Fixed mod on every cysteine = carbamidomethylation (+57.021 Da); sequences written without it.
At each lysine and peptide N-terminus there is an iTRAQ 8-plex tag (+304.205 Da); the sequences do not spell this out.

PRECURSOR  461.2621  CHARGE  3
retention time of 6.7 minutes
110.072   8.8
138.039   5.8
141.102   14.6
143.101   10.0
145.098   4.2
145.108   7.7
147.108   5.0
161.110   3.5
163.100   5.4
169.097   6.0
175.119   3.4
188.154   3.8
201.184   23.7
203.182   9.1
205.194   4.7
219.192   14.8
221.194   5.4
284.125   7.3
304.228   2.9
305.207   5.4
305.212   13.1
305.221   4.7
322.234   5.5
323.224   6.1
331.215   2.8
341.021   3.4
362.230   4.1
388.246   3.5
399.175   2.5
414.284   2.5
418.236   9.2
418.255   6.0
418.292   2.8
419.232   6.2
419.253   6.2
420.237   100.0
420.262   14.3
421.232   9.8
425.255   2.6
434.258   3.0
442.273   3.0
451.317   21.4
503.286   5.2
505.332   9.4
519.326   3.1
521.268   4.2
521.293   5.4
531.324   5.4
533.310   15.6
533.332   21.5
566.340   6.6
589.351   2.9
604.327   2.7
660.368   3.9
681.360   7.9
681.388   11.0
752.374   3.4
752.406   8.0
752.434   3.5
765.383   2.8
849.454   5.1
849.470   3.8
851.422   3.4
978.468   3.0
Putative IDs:
1. DIPADDK	almost certain
Mass error: -4.7 ppm | Share of listed intensity explained: 38% | Bonds covered: 6 of 6 | From protein: Ankyrin repeat domain-containing protein 2B (Ahy_A05g021723, A0A445CY91) | Precursor neutral mass: 1380.764 Da | Order not shown by the fragments: none
Identified fragments: {"420.237": "b1", "533.332": "b2", "451.317": "y1", "305.212": "cleaved tag", "505.332": "a2", "752.406": "y4", "681.360": "y3", "284.125": "internal PAD", "566.340": "y2", "849.470": "y5"}

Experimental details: The specimen is from Arachis hypogaea. The sample: run type: fraction series; material: shell; extract: high-pH reversed-phase peptide fraction; itraq channels: mixed treatment conditions. The sample was digested using trypsin. Acquisition was done on TripleTOF 5600.